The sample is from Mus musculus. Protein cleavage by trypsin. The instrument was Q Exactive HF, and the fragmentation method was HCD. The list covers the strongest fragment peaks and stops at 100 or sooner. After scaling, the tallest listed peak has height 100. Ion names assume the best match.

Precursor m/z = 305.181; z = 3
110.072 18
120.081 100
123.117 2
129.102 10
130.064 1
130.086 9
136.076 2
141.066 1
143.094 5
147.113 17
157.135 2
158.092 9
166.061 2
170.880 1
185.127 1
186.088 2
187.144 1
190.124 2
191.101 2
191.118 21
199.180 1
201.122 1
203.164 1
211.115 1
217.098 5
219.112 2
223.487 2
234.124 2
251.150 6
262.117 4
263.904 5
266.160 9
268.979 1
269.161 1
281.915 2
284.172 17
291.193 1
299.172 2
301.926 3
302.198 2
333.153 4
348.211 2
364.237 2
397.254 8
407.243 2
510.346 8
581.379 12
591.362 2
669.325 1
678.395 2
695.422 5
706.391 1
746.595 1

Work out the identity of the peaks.
- 147.113: y1 +K
- 284.172: y2 +H
- 397.254: y3 +I
- 510.346: y4 +L
- 581.379: y5 +A
- 291.193: y5(2+)
- 695.422: y6 +N
- 348.211: y6(2+)
- 219.112: b2 +AF
- 333.153: b3 +N
- 129.102: y1-H2O
- 130.086: y1-NH3
- 266.160: y2-H2O
- 678.395: y6-NH3
- 191.118: a2
- 299.172: parent-H2O(3+)
- 157.135: internal AL-CO
- 158.092: internal NA-CO
- 185.127: internal AL
- 186.088: internal NA
- 234.124: internal FN-CO
- 251.150: internal IH
- 262.117: internal FN
- 364.237: internal LIH
- 110.072: immonium H
- 120.081: immonium F

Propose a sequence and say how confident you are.
AFNALIHK
Confidence: 0.99

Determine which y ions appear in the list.
y1, y2, y3, y4, y5 and y6.